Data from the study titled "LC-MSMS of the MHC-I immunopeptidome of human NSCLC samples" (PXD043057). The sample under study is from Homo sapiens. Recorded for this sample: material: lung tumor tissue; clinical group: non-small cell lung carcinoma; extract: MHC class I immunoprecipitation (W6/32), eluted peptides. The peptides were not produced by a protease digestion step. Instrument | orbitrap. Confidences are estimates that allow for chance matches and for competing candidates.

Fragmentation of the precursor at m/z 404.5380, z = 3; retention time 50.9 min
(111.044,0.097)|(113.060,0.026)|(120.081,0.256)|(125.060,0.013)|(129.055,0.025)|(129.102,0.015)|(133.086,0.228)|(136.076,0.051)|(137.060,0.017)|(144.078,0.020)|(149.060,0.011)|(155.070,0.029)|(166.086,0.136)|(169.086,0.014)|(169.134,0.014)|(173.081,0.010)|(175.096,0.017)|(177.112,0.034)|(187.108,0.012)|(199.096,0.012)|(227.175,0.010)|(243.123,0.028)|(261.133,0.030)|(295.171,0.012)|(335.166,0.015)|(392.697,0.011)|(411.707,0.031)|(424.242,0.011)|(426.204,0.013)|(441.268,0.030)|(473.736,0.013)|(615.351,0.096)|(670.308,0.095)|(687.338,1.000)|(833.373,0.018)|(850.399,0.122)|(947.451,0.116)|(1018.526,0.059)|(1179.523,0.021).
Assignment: RQRMDYPVF (prob. 0.99)
PTMs: none
Elemental formula: C54H82N16O14S
Calculated monoisotopic mass: 1210.5917 Da
Precursor error: +0.4 ppm
Intensity explained: 67%
Bonds covered: 5 of 8
Organism: Homo sapiens
Precursor neutral mass: 1210.592 Da
Residues the ladder does not order: R1-R3, M4-D5
Peak assignments: Imm-F = 120.081, Imm-Y = 136.076, y1+ = 166.086, b5-H2O++ = 335.166, b3-NH3+ = 424.242, b3+ = 441.268, b5-NH3+ = 670.308, b5+ = 687.338, b6-NH3+ = 833.373, b6+ = 850.399, b7+ = 947.451